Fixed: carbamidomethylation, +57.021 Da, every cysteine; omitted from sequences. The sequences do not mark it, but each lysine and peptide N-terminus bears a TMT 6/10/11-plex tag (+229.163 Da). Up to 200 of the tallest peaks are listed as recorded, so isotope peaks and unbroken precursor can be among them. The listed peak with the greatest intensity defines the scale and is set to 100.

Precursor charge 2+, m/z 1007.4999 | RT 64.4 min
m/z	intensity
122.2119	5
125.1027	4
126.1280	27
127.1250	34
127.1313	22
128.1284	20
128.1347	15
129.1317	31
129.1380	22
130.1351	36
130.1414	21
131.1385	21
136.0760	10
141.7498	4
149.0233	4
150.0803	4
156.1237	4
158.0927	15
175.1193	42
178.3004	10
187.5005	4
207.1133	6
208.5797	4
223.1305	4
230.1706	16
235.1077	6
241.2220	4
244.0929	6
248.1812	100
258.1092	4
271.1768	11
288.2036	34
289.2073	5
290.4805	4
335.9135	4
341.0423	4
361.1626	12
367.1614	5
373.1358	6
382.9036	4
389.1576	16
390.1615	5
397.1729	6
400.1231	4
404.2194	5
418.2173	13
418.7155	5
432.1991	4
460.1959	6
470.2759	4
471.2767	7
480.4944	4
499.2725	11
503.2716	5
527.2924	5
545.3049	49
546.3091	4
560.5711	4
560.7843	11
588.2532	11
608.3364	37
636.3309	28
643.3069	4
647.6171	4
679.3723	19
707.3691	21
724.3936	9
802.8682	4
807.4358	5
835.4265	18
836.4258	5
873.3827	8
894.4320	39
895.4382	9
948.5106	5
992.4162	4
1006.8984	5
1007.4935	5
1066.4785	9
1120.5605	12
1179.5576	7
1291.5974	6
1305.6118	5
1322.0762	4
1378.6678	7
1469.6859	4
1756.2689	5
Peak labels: 175.1193 y1; 288.2036 y2; 545.3049 y4; 894.4320 y7; 1066.4785 y9; 1179.5576 y10; 1378.6678 y12; 499.2725 b3; 636.3309 b4; 707.3691 b5; 835.4265 b6; 948.5106 b7; 503.2716 b8++; 1120.5605 b9; 560.7843 b9++; 1469.6859 b12; 158.0927 y1-NH3; 271.1768 y2-NH3; 527.2924 y4-H2O; 643.3069 y5-NH3; 471.2767 a3; 608.3364 a4; 679.3723 a5; 807.4358 a6; 1007.4935 precursor++; 207.1133 AY-CO internal; 235.1077 AY internal; 244.0929 DQ internal; 258.1092 QE internal; 373.1358 DQE internal; 136.0760 imm(Y); 230.1706 cleaved tag; 126.1280 tag reporter; 127.1250 tag reporter; 127.1313 tag reporter; 128.1284 tag reporter; 128.1347 tag reporter; 129.1317 tag reporter; 129.1380 tag reporter; 130.1351 tag reporter; 130.1414 tag reporter; 131.1385 tag reporter; 289.2073 y2 isotope; 546.3091 y4 isotope; 836.4258 b6 isotope; 895.4382 y7 isotope
Top candidate: Q[Ammonia-loss]ASHAQLGDAYDQEIR [moderate]

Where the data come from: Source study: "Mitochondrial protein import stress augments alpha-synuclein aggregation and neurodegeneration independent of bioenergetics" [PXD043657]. Species: Mus musculus. Recorded for this sample: material: spinal cord, Triton X-100 insoluble fraction; extract: 0.5% Triton X-100 insoluble fraction. Digest: trypsin. Source instrument: Orbitrap Fusion Lumos.